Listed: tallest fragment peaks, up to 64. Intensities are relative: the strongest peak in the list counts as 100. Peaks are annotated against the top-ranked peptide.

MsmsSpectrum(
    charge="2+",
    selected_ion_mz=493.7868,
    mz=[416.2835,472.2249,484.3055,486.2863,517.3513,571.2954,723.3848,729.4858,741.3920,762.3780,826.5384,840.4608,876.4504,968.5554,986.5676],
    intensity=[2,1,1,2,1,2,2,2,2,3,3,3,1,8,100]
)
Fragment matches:
416.2835 y(4)
472.2249 b(3)
571.2954 b(4)
723.3848 b(6)-H2O
729.4858 y(6)
741.3920 b(6)
826.5384 y(7)
840.4608 b(7)
986.5676 parent
Proposed peptide: C[Carbamidomethyl]PK[hydroxyisobutyryl]VIGVK (toss-up, 40%) / anything else (toss-up, 60%)
Precursor neutral mass: 985.559 Da

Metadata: Sample source (organism): Mus musculus. The study asks whether protein lactylation drives the transition from acute kidney injury to chronic kidney disease in mice. Severe and moderate ischemic AKI models (35 or 25 min bilateral renal ischemia) were compared, and the lactylome of kidney tissue was profiled over time after injury. Conditions of this sample: material: kidney. The proteins had been digested by trypsin. Measured on timsTOF Pro. Fragment m/z values are singly charged equivalents where a charge could be assigned, and as recorded otherwise.